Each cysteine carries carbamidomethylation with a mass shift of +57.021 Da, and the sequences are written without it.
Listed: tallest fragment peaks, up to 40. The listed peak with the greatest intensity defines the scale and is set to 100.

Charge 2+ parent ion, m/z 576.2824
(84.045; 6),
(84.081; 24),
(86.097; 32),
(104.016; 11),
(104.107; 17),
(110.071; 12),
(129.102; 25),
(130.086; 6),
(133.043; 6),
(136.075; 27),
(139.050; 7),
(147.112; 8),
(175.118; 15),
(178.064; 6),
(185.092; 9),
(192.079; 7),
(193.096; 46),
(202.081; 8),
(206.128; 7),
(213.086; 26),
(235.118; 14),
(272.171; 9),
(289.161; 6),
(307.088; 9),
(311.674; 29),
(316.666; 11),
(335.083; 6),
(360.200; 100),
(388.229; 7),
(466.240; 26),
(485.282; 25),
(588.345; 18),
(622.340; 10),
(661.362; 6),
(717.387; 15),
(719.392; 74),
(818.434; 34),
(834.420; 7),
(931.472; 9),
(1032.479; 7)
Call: GYPDPHNVPR
Confidence in the match: 99%
Other possibilities: none
Formula: C51H74N16O15 | Calculated monoisotopic mass: 1150.5520 Da | Error: -1.5 ppm | Matched intensity: 60% | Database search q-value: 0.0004 | Taxon: Mus musculus
Ions assigned:
m/z 110.07: H immonium
m/z 136.08: Y immonium
m/z 175.12: y1
m/z 185.09: internal PD-CO
m/z 193.10: a2
m/z 213.09: internal PD
m/z 235.12: internal PH
m/z 272.17: y2
m/z 311.67: y5^2
m/z 360.20: y6^2
m/z 466.24: y8^2
m/z 485.28: y4
m/z 622.34: y5
m/z 719.39: y6
m/z 834.42: y7
m/z 931.47: y8

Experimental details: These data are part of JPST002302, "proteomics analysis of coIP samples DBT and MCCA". The sample comes from Mus musculus. Proteolytic enzyme: trypsin. MS/MS on Q Exactive, fragmentation by HCD.